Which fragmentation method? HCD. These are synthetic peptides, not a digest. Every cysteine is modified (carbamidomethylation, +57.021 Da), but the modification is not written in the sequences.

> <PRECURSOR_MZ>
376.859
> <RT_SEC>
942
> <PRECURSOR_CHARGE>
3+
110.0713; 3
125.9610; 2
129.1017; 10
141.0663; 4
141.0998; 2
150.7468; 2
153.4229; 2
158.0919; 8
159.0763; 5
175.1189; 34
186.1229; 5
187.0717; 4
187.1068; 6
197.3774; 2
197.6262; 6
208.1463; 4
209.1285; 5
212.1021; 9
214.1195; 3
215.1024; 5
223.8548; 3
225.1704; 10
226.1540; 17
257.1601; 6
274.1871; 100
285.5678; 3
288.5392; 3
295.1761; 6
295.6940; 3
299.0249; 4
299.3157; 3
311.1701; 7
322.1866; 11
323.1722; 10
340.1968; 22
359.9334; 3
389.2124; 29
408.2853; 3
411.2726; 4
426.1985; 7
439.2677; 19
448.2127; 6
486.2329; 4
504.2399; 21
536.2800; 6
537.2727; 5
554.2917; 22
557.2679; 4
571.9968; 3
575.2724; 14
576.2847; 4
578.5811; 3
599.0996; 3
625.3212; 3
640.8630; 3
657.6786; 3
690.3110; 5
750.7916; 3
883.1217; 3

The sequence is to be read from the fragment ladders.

A precursor at m/z 376.859 with charge 3+ means a neutral mass of 1127.555 Da.

y series, reading in from the C-terminus, initial value water plus a proton (19.018):
y1 175.1189: +156.1011 = R
y2 274.1871: +99.0682 = V
y3 389.2124: +115.0253 = D
y4 504.2399: +115.0275 = D
y5 575.2724: +71.0325 = A
y6 690.3110: +115.0386 = D
Gap between the last y ion and the whole peptide (MH+): 438.25 = residues not identified by this step

Reading the b ions from the N-terminus, with a proton (1.007) as the start:
b2 226.1540: +225.1467 = a gap that could be K + P
b3 340.1968: +114.0428 = N
b4 439.2677: +99.0709 = V
b5 554.2917: +115.0240 = D
b6 625.3212: +71.0295 = A

Together the steps give {225.1467}NVDADDVR, with each open stretch written as its mass.

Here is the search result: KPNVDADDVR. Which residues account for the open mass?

KP weighs 225.148, for the gap of 225.1467.
The whole peptide comes to 1127.557 Da, against 1127.555 measured.

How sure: confident, 99%
Assigned peaks: 158.0919 is y1-NH3 | 159.0763 is int(DA-CO) | 175.1189 is y1 | 186.1229 is int(NV-CO) | 187.0717 is int(DA) | 187.1068 is int(VD-CO) | 208.1463 is b2-H2O | 209.1285 is b2-NH3 | 212.1021 is int(PN) | 214.1195 is int(NV) | 215.1024 is int(VD) | 226.1540 is b2 | 257.1601 is y2-NH3 | 274.1871 is y2 | 311.1701 is int(PNV) | 322.1866 is b3-H2O | 323.1722 is b3-NH3 | 340.1968 is b3 | 389.2124 is y3 | 411.2726 is a4 | 426.1985 is int(PNVD) | 439.2677 is b4 | 486.2329 is y4-H2O | 504.2399 is y4 | 536.2800 is b5-H2O | 537.2727 is b5-NH3 | 554.2917 is b5 | 557.2679 is y5-H2O | 575.2724 is y5 | 625.3212 is b6 | 690.3110 is y6